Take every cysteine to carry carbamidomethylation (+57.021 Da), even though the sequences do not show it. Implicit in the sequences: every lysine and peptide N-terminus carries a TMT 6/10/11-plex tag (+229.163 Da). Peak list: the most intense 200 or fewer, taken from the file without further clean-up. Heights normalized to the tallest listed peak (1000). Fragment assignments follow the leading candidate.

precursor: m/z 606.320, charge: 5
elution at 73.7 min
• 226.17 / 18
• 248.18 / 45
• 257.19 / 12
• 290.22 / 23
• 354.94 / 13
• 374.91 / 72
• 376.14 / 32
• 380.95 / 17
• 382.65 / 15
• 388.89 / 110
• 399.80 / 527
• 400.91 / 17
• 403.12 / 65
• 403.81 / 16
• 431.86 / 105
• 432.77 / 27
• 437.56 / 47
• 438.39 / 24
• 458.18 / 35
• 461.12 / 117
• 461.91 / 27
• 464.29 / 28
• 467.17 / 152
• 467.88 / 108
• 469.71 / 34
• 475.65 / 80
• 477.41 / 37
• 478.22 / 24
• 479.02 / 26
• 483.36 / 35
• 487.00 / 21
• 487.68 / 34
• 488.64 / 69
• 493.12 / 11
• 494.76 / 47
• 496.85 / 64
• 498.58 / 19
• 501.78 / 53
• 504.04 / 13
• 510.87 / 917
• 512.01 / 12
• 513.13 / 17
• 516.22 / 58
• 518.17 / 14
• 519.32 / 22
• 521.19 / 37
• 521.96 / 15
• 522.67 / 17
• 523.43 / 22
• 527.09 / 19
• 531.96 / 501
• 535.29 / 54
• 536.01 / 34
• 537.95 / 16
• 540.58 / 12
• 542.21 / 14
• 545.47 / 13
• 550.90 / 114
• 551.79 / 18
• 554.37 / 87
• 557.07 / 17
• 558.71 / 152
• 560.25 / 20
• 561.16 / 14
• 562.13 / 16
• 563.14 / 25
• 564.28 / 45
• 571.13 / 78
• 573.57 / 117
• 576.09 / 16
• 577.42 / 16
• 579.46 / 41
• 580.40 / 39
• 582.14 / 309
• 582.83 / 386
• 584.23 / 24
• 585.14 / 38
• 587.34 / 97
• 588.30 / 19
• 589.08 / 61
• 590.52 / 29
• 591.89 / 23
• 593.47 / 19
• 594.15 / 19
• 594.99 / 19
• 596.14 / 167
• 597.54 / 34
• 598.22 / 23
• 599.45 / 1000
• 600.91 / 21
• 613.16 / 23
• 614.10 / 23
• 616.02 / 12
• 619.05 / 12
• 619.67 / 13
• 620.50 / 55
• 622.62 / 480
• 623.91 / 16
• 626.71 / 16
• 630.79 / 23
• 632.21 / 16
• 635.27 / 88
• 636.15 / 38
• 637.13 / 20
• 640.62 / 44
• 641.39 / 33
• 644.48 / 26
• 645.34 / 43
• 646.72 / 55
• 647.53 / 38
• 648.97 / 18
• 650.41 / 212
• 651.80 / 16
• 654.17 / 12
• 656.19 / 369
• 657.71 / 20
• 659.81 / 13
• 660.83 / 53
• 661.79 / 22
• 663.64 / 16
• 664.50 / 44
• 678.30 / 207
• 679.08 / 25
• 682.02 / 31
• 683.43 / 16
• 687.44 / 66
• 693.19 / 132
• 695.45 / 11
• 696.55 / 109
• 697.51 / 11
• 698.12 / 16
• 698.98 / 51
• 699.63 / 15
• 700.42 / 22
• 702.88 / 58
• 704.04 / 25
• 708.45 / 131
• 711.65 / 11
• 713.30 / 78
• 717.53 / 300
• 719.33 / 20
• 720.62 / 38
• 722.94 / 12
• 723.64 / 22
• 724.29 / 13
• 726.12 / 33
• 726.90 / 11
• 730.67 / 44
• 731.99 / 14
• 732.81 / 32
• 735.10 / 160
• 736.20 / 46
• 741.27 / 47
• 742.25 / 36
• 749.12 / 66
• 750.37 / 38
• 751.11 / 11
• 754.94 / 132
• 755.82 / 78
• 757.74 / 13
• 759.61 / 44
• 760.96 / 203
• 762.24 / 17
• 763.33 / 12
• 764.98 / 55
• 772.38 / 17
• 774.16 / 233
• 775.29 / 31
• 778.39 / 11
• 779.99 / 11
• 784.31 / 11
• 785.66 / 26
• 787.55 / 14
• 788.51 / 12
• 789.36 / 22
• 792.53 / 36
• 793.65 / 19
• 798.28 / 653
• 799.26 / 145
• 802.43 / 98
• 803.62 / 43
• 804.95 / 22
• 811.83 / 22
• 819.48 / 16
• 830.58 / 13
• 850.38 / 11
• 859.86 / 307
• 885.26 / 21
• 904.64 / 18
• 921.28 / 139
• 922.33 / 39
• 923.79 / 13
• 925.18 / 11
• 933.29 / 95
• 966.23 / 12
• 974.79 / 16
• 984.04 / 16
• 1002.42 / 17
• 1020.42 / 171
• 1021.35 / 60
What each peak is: 431.86 -> y5(2+), 531.96 -> y7(2+) +EA, 798.28 -> y12(2+), 760.96 -> y18(3+), 464.29 -> b2 +AY, 635.27 -> b4 +GN, 1020.42 -> b8, 510.87 -> b8(2+), 717.53 -> b11(2+) +HYL, 774.16 -> b12(2+) +L, 802.43 -> b13(2+) +G, 859.86 -> b14(2+) +N, 708.45 -> b11-18(2+), 933.29 -> b15(2+) or y6, 636.15 -> b4 isotope, 1021.35 -> b8 isotope
Putative peptide: AYGNLGNTHYLLGNFTEATTFHK (very high)
Modified residues: only the fixed ones | Formula: C133[13C]8H209N33[15N]2O39 | Bond coverage: 10 of 22 | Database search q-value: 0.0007

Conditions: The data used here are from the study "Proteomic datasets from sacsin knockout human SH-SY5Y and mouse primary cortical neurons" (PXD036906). The sample was prepared from Mus musculus. Proteins were proteolysed with trypsin. The spectra were recorded with CID fragmentation. Fragments were measured at unit resolution, so match them within 0.5 m/z.